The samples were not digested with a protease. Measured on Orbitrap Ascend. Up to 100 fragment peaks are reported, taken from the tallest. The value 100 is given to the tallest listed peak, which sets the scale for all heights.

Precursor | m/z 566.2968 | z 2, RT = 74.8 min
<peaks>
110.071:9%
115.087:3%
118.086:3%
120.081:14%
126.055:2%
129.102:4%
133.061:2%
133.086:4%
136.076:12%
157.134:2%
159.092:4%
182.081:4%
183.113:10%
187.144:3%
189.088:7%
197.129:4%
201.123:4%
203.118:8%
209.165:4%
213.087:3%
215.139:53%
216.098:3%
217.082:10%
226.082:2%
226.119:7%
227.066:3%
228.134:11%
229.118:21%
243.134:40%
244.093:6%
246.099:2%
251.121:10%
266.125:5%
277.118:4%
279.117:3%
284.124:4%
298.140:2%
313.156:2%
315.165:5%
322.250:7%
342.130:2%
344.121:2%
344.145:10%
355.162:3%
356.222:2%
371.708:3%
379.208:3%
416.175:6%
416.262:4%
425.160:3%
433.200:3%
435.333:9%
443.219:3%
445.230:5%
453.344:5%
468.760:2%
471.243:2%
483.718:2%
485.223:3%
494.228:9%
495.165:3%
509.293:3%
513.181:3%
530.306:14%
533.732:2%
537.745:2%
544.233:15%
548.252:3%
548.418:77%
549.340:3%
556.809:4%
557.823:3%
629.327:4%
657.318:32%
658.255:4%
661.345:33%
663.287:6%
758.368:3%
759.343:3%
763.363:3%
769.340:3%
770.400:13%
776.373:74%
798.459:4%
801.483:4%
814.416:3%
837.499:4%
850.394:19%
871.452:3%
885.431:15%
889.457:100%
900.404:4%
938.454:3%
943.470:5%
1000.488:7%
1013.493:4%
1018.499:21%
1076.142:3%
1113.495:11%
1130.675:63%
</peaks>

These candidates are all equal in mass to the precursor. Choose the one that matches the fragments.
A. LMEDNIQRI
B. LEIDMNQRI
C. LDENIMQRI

Choice B (LEIDMNQRI).

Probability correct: 0.99
Explained peaks: y3 416.262, y4 530.306, y5 661.345, y6 776.373, y7 889.457, y7²⁺ 445.230, y8 1018.499, b2 243.134, b3 356.222, b4 471.243, b8 1000.488, y6-H2O 758.368, y6-NH3 759.343, y7-H2O 871.452, a2 215.139